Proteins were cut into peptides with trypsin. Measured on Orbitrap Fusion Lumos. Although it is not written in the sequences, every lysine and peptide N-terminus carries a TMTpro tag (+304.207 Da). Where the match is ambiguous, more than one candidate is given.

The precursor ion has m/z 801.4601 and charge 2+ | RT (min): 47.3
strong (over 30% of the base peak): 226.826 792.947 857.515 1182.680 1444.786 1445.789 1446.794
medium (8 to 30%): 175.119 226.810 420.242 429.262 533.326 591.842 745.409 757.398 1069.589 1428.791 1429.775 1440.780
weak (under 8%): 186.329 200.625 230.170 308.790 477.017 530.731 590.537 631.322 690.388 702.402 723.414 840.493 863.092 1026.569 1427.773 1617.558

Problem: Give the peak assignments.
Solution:
y1: 175.119
y4: 857.515
y4 2+: 429.262
y6: 1069.589
y7: 1182.680
y7 2+: 591.842
b1: 420.242
b2: 533.326
b4: 745.409
y4-NH3: 840.493
p-NH3 2+: 792.947

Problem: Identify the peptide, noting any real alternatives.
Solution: {"DLPDSYKR": "high"}

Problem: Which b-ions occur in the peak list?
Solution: b1, b2 and b4.

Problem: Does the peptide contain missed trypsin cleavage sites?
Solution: 1, on the C-terminal side of K7.